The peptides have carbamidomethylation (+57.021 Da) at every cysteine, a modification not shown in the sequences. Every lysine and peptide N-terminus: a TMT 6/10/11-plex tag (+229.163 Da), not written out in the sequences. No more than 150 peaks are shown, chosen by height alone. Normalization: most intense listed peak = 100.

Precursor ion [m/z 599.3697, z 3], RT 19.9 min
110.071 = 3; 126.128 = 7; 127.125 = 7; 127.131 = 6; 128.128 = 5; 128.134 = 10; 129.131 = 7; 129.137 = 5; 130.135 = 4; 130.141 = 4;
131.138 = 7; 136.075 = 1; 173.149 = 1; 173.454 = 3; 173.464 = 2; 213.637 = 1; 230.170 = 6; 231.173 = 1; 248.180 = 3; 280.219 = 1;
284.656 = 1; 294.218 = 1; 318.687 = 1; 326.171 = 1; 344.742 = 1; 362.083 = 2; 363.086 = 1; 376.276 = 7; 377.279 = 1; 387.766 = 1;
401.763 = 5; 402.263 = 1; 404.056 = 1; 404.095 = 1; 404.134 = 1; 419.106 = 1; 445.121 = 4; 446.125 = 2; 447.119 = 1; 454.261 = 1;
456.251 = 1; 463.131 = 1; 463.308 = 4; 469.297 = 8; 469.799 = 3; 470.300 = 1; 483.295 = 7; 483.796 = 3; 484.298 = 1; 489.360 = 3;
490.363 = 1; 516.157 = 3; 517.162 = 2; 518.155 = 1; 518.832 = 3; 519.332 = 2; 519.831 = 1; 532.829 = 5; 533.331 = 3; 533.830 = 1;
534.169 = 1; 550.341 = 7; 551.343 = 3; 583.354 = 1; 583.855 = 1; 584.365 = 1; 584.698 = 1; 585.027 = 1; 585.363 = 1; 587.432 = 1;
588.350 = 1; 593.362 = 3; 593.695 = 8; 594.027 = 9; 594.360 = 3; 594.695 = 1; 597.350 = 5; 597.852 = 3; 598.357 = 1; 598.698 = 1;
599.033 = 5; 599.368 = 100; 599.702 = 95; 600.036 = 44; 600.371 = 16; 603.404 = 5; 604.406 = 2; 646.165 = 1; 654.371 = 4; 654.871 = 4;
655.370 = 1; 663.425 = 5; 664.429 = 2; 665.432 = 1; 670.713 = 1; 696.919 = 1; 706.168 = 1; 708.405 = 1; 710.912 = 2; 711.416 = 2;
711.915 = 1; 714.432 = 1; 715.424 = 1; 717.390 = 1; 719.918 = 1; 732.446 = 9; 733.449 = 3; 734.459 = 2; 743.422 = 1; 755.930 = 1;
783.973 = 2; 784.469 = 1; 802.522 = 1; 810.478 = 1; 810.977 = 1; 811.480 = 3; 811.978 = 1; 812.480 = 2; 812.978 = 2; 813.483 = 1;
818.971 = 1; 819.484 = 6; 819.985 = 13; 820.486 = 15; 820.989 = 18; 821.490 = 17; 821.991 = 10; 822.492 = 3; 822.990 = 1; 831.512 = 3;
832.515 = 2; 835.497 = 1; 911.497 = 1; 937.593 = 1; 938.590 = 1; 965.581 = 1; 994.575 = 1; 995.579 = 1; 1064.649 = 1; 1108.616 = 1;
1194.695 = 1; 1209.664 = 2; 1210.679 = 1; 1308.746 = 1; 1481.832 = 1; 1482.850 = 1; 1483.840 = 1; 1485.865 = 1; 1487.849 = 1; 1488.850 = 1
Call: KTNYVENLK (confidence 0.99)
Explained intensity: 69%; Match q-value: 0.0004; Observed mass: 1795.087 Da
Ion assignments:
376.276  y1
489.360  y2
603.404  y3
732.446  y4
831.512  y5
994.575  y6
1108.616  y7
1209.664  y8
587.432  b1
294.218  b1++
344.742  b2++
802.522  b3
401.763  b3++
965.581  b4
483.295  b4++
1064.649  b5
532.829  b5++
597.350  b6++
654.371  b7++
710.912  b8++
714.432  y4-H2O
715.424  y4-NH3
588.350  b6-H2O++
937.593  a4
593.362  precursor-H2O+++
593.695  precursor-NH3+++
599.368  precursor+++
136.075  Y immonium
230.170  tag ion
126.128  tag reporter
127.125  tag reporter
127.131  tag reporter
128.128  tag reporter
128.134  tag reporter
129.131  tag reporter
129.137  tag reporter
130.135  tag reporter
130.141  tag reporter
131.138  tag reporter
231.173  tag ion isotope
377.279  y1 isotope
402.263  b3++ isotope
483.796  b4++ isotope
484.298  b4++ 2nd isotope
490.363  y2 isotope
533.331  b5++ isotope
533.830  b5++ 2nd isotope
594.027  precursor-NH3+++ isotope
594.360  precursor-NH3+++ 2nd isotope
594.695  precursor-NH3+++ 3rd isotope
597.852  b6++ isotope
598.357  b6++ 2nd isotope
599.702  precursor+++ isotope
600.036  precursor+++ 2nd isotope
600.371  precursor+++ 3rd isotope
604.406  y3 isotope
654.871  b7++ isotope
655.370  b7++ 2nd isotope
711.416  b8++ isotope
711.915  b8++ 2nd isotope
733.449  y4 isotope
734.459  y4 2nd isotope
832.515  y5 isotope
938.590  a4 isotope
995.579  y6 isotope

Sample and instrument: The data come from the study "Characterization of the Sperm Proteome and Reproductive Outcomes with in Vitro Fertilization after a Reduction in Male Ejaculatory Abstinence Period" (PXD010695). The sample originates from Homo sapiens. Experimental condition: material: sperm from semen; clinical group: normal. Protein digestion was performed with trypsin. Measured on Orbitrap Fusion (HCD).